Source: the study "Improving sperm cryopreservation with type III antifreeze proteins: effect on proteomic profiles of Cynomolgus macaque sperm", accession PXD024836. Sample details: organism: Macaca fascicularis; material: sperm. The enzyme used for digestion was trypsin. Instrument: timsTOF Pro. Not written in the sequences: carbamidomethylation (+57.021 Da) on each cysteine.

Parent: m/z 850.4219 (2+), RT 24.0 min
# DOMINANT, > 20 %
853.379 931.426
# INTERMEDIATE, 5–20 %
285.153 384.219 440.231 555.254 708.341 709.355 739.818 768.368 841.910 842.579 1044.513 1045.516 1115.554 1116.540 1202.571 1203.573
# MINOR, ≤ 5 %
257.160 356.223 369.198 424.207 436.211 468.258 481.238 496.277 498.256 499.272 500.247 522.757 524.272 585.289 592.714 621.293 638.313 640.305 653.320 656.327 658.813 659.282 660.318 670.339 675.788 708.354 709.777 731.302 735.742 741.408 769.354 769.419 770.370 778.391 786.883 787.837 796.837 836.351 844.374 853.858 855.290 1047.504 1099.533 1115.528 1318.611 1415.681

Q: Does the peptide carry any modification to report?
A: No modifications to list.

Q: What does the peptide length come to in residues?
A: Residues: 17.

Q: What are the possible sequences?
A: {"AGGVVNSALYNVDAGHR": 0.99}

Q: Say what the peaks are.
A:
ion	m/z
a4	257.160
b4	285.153
a5	356.223
y3	369.198
b5	384.219
y4	440.231
b6-NH3	481.238
b6	498.256
y9^2	522.757
y5	555.254
b7	585.289
b8-H2O	638.313
b8	656.327
y12^2	658.813
y13^2	708.354
y7	768.368
b9	769.419
precursor-NH3^2	841.910
y8	931.426
y9	1044.513
y10	1115.554
y11	1202.571
y11 M+1	1203.573
y13	1415.681